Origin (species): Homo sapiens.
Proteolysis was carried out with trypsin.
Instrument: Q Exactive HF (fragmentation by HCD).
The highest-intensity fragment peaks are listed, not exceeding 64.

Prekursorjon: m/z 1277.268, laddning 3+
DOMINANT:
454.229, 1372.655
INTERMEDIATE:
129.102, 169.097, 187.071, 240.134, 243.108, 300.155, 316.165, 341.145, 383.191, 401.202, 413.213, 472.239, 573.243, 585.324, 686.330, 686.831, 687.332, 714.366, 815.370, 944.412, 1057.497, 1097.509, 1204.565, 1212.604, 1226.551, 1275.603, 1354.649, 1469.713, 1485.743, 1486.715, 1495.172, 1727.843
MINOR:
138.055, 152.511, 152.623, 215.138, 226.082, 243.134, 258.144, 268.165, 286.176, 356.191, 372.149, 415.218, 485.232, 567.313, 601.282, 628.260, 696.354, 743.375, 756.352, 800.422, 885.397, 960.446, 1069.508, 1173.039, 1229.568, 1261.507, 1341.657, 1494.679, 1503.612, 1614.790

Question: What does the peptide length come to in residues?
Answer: Residues: 34.

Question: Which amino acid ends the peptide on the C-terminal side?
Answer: K = lysine.

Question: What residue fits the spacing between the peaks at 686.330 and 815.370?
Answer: Between the peaks lies a gap of 129.040, matching glutamate (E), for which the residue mass is 129.043.

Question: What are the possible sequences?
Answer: DALTAIEKPTGDEQSSGC(cam)LENQLPAFLEELC(cam)HEK (99%)

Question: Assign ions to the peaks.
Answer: 413.213: y3 | 573.243: y4 | 686.330: y5 | 815.370: y6 | 944.412: y7 | 1057.497: y8 | 1204.565: y9 | 1275.603: y10 | 1372.655: y11 | 686.831: y11^2 | 1485.743: y12 | 743.375: y12^2 | 1727.843: y14 | 1494.679: y26^2 | 187.071: b2 | 300.155: b3 | 401.202: b4 | 472.239: b5 | 585.324: b6 | 714.366: b7 | 1212.604: b12 | 1341.657: b13 | 1469.713: b14 | 1173.039: b22^2 | 1229.568: b23^2 | 129.102: y1-H2O | 258.144: y2-H2O | 1354.649: y11-H2O | 383.191: b4-H2O | 454.229: b5-H2O | 567.313: b6-H2O | 696.354: b7-H2O | 169.097: internal-PA | 215.138: internal-LT | 243.108: internal-NQ | 243.134: internal-IE | 268.165: internal-ALT-H2O | 286.176: internal-ALT | 316.165: internal-PAF | 356.191: internal-NQL | 372.149: internal-ENQ | 415.218: internal-TAIE | 485.232: internal-LENQ | 628.260: internal-PTGDEQ | 687.332: internal-PAFLEE | 1495.172: y26^2+i

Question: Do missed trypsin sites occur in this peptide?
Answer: Zero.

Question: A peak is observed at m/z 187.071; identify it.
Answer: The peak at m/z 187.071 is b2: the first 2 residues (DA), charge 1+.